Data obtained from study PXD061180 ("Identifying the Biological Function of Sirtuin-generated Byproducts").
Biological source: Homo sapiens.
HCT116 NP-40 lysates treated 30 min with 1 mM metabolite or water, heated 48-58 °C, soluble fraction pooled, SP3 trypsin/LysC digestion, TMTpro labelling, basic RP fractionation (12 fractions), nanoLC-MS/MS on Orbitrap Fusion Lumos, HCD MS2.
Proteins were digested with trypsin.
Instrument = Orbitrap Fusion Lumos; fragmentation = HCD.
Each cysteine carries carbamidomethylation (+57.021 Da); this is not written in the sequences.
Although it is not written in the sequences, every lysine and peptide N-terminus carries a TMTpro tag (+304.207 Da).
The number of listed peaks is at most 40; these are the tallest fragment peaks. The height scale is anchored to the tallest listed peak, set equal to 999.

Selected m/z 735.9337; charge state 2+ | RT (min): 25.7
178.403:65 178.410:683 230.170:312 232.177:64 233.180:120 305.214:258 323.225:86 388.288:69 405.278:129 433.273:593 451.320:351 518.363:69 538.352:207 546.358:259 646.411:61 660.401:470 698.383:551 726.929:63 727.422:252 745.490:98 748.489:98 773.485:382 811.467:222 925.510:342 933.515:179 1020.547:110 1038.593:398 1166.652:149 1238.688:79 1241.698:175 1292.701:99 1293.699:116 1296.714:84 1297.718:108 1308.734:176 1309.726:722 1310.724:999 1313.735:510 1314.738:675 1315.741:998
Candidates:
1) QLNICSK (99%)
Modifications: only the fixed ones
Precursor error: +0.5 ppm
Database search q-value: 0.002
Observed mass: 1469.853 Da
Interpreted peaks:
433.273: b1
698.383: y3
660.401: b3
1038.593: y6
773.485: b4
451.320: y1
925.510: y5
546.358: b2
305.214: intact tag
727.422: precursor-NH3++
811.467: y4
538.352: y2
933.515: b5
405.278: a1
1020.547: b6
745.490: a4
518.363: a2
726.929: precursor-H2O++